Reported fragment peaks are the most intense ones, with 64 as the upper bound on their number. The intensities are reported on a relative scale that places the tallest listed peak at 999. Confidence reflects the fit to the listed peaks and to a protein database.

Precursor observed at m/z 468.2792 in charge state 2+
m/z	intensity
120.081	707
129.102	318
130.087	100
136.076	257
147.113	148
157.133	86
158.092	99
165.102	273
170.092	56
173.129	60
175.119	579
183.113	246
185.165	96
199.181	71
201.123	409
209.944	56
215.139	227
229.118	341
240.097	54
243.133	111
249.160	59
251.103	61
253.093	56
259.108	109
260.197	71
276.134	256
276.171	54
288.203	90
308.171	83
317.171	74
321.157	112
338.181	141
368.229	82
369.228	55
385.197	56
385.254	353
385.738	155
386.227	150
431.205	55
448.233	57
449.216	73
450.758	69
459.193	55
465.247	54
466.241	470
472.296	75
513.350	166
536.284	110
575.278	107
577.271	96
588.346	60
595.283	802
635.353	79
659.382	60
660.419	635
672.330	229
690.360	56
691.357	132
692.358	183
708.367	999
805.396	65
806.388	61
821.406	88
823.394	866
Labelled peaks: y1 at 175.119, y2 at 288.203, y3 at 385.254, y4 at 513.350, y5 at 660.419, b2 at 276.134, y1-NH3 at 158.092, y3-NH3 at 368.229, y6-NH3++ at 386.227, b2-NH3 at 259.108, F immonium at 120.081
Possible sequences:
  FQFKPIR, 99%
Modifications: none; Molecular formula: C46H70N12O9; Monoisotopic mass: 934.5389 Da; Bond coverage: 5 of 6; From protein: RNA demethylase ALKBH5 (ALKBH5, Q6P6C2); Taxon: Homo sapiens; Measured neutral mass: 934.544 Da

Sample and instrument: organism=Homo sapiens. Protease used: trypsin. MS/MS on Q Exactive HF, fragmentation by HCD.